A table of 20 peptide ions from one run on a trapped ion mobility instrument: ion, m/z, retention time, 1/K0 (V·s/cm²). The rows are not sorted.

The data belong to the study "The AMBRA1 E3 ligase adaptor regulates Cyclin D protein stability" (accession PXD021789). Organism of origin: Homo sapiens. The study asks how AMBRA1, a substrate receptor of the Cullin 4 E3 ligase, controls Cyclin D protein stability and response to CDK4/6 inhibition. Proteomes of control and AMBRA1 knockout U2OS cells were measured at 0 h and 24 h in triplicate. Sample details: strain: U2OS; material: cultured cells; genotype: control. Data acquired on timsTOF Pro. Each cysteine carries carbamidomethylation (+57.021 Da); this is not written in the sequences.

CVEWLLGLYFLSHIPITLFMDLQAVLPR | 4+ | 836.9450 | 47.3 min | 1.074
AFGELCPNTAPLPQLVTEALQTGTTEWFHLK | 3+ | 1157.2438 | 44.4 min | 1.243
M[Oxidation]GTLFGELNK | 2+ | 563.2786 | 18.0 min | 0.880
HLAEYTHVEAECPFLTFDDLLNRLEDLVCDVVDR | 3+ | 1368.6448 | 47.0 min | 1.256
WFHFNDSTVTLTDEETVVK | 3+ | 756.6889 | 25.3 min | 0.945
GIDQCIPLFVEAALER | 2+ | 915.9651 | 36.2 min | 1.156
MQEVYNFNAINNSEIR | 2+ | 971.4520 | 21.6 min | 1.150
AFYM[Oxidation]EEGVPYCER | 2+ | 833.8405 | 16.7 min | 1.065
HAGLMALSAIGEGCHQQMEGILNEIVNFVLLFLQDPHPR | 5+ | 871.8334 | 47.1 min | 1.091
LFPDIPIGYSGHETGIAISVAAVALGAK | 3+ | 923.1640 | 37.0 min | 1.078
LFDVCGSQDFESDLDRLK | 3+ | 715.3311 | 26.0 min | 0.904
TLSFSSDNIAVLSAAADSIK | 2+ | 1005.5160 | 30.6 min | 1.200
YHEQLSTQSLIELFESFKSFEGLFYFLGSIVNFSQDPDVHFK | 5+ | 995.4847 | 47.0 min | 1.159
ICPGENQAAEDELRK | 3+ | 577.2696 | 9.8 min | 0.859
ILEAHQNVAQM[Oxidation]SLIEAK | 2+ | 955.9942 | 15.5 min | 1.184
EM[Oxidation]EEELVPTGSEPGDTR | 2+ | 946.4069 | 13.9 min | 1.104
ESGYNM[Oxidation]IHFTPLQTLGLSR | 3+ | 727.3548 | 26.4 min | 0.903
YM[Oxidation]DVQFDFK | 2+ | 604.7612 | 18.9 min | 0.923
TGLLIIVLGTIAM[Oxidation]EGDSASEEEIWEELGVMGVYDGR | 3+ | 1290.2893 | 47.5 min | 1.219
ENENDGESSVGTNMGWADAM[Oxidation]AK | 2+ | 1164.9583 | 16.5 min | 1.228